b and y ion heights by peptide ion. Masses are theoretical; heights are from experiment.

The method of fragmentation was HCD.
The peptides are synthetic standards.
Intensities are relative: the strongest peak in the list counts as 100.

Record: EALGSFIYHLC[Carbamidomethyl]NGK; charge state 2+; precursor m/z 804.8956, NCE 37
147.113 <20> y(1)
201.087 <100> b(2)
204.134 <28> y(2)
314.171 <8> b(3)
318.177 <31> y(3)
446.211 <7> y(7)++
478.208 <78> y(4)
576.287 <8> y(9)++
591.292 <74> y(5)
605.293 <7> b(6)
648.314 <9> y(11)++
728.351 <68> y(6)
891.414 <72> y(7)
1004.498 <24> y(8)
1151.567 <18> y(9)
1238.599 <9> y(10)
1295.620 <27> y(11)

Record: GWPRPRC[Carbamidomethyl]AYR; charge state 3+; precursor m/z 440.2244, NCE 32
175.119 <100> y(1)
244.108 <48> b(2)
338.182 <8> y(2)
409.219 <12> y(3)
411.706 <36> y(6)++
489.756 <5> y(7)++
491.245 <9> b(8)++
497.262 <5> b(4)
538.283 <67> y(8)++
569.250 <15> y(4)
572.777 <9> b(9)++
631.322 <9> y(9)++

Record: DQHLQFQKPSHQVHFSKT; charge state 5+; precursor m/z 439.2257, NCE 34
120.066 <100> y(1)
191.079 <1> b(3)++
207.111 <6> y(5)+++
240.134 <74> y(6)+++
241.634 <13> y(4)++
244.093 <14> b(2)
247.622 <5> b(4)++
248.160 <33> y(2)
310.164 <15> y(5)++
311.651 <6> b(5)++
328.507 <5> y(8)+++
335.193 <33> y(3)
357.517 <2> y(9)+++
359.698 <6> y(6)++
381.152 <72> b(3)
389.868 <24> y(10)+++
423.727 <8> y(7)++
432.567 <10> y(11)+++
475.253 <5> y(12)+++
482.261 <31> y(4)
492.257 <24> y(8)++
494.236 <19> b(4)
513.262 <5> b(8)++
524.276 <9> y(13)+++
525.267 <18> b(13)+++
535.773 <14> y(9)++
584.299 <43> y(10)++
605.304 <3> b(10)++
619.320 <18> y(5)
622.294 <11> b(5)
648.346 <10> y(11)++
718.388 <7> y(6)
769.363 <3> b(6)
846.447 <4> y(7)
897.421 <2> b(7)
983.506 <1> y(8)
1070.538 <2> y(9)
1167.591 <2> y(10)

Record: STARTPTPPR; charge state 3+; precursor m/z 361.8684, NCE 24
175.119 <9> y(1)
185.116 <5> y(3)++
189.087 <11> b(2)
208.616 <1> b(4)++
259.140 <2> b(5)++
272.172 <7> y(2)
284.166 <1> y(5)++
307.666 <4> b(6)++
334.690 <1> y(6)++
358.190 <2> b(7)++
369.224 <50> y(3)
412.741 <4> y(7)++
416.225 <2> b(4)
448.259 <100> y(8)++
470.272 <5> y(4)
498.783 <27> y(9)++
517.273 <8> b(5)
567.325 <5> y(5)
614.326 <1> b(6)
668.373 <2> y(6)
715.373 <3> b(7)

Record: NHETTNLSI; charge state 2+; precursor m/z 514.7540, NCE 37
110.071 <11> immonium H
132.102 <100> y(1)
219.134 <77> y(2)
252.109 <88> b(2)
381.152 <70> b(3)
482.199 <38> b(4)
583.247 <29> b(5)
697.290 <83> b(6)
810.374 <17> b(7)

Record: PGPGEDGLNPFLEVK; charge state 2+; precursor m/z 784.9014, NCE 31
147.113 <46> y(1)
155.081 <37> b(2)
246.181 <46> y(2)
252.134 <6> b(3)
309.156 <9> b(4)
375.224 <26> y(3)
438.198 <21> b(5)
488.308 <18> y(4)
553.225 <33> b(6)
707.864 <100> y(13)++
723.331 <14> b(8)
732.429 <38> y(6)
736.375 <29> y(14)++
837.374 <39> b(9)
846.472 <25> y(7)
959.556 <8> y(8)
1016.578 <34> y(9)
1081.495 <15> b(11)
1131.604 <28> y(10)
1317.668 <10> y(12)
1323.622 <17> b(13)

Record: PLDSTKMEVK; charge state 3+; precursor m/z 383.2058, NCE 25
147.113 <37> y(1)
211.144 <20> b(2)
246.181 <58> y(2)
253.636 <5> y(4)++
317.683 <6> y(5)++
326.171 <31> b(3)
375.224 <10> y(3)
387.197 <2> b(7)++
411.723 <32> y(7)++
413.203 <8> b(4)
451.718 <26> b(8)++
469.237 <69> y(8)++
501.252 <7> b(9)++
506.264 <50> y(4)
514.251 <6> b(5)
525.779 <100> y(9)++
634.359 <12> y(5)
642.346 <5> b(6)
735.407 <6> y(6)
773.386 <2> b(7)
822.439 <12> y(7)
902.429 <7> b(8)
937.466 <10> y(8)

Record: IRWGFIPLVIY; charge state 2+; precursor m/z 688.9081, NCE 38
182.081 <26> y(1)
270.192 <7> b(2)
295.165 <26> y(2)
330.684 <2> b(5)++
387.227 <4> b(6)++
435.753 <21> b(7)++
492.295 <1> b(8)++
513.293 <2> b(4)
604.370 <1> y(5)
632.366 <11> y(10)++
660.362 <33> b(5)
773.446 <98> b(6)
870.498 <7> b(7)
983.583 <100> b(8)
1082.651 <54> b(9)
1195.735 <2> b(10)

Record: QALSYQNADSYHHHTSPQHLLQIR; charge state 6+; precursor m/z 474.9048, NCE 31
175.119 <16> y(1)
200.103 <18> b(2)
265.176 <3> y(4)++
288.203 <6> y(2)
313.187 <30> b(3)
390.248 <25> y(6)++
400.219 <47> b(4)
416.262 <24> y(3)
443.918 <10> y(11)+++
489.604 <15> y(12)+++
502.804 <32> y(8)++
529.346 <100> y(4)
535.290 <28> y(13)+++
546.320 <15> y(9)++
563.282 <21> b(5)
589.645 <8> y(14)+++
596.844 <11> y(10)++
618.655 <27> y(15)+++
642.430 <55> y(5)
656.998 <35> y(16)+++
665.373 <25> y(11)++
680.677 <24> y(17)+++
733.902 <13> y(12)++
779.489 <28> y(6)
802.432 <4> y(13)++
907.547 <5> y(7)
1004.600 <7> y(8)
1091.632 <4> y(9)

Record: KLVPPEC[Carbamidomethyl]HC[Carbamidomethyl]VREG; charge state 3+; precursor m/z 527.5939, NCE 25
242.186 <3> b(2)
341.255 <12> b(3)
361.183 <1> y(3)
379.174 <2> y(6)++
459.189 <8> y(7)++
460.251 <1> y(4)
481.250 <2> b(8)++
561.265 <1> b(9)++
572.237 <5> y(9)++
620.282 <3> y(5)
620.763 <100> y(10)++
664.403 <3> b(6)
670.298 <31> y(11)++
726.840 <15> y(12)++
757.341 <1> y(6)
824.433 <1> b(7)
917.372 <1> y(7)
1143.467 <2> y(9)

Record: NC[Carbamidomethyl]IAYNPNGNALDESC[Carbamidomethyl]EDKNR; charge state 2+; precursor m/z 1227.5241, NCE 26
275.081 <58> b(2)
388.165 <76> b(3)
417.257 <40> y(3)
459.202 <82> b(4)
622.265 <22> b(5)
736.308 <46> b(6)
859.874 <15> y(15)++
908.389 <24> y(7)
916.895 <20> y(16)++
998.427 <30> y(17)++
1033.945 <28> y(18)++
1037.432 <61> y(8)
1090.487 <22> y(19)++
1265.543 <21> y(10)
1718.740 <100> y(15)
1832.783 <26> y(16)

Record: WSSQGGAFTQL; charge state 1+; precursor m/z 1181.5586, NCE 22
260.160 <6> y(2)
361.208 <9> y(3)
489.209 <4> b(4)
508.277 <10> y(4)
546.231 <6> b(5)
579.314 <6> y(5)
603.252 <6> b(6)
636.335 <11> y(6)
674.289 <43> b(7)
693.357 <48> y(7)
821.358 <63> b(8)
908.447 <55> y(9)
922.405 <51> b(9)
995.479 <9> y(10)
1050.464 <100> b(10)

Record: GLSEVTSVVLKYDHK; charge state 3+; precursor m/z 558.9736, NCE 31
147.113 <34> y(1)
171.113 <39> b(2)
258.145 <13> b(3)
284.172 <34> y(2)
402.224 <4> y(6)++
486.256 <4> b(5)
544.809 <7> y(9)++
562.262 <6> y(4)
595.332 <37> y(10)++
644.867 <52> y(11)++
690.357 <16> y(5)
696.374 <8> b(13)++
709.388 <29> y(12)++
752.904 <100> y(13)++
803.441 <16> y(6)
902.509 <20> y(7)
1088.610 <8> y(9)
1189.658 <5> y(10)

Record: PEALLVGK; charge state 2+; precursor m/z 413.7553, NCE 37
147.113 <100> y(1)
204.134 <90> y(2)
227.103 <47> b(2)
298.140 <87> b(3)
303.203 <54> y(3)
411.224 <51> b(4)
416.287 <29> y(4)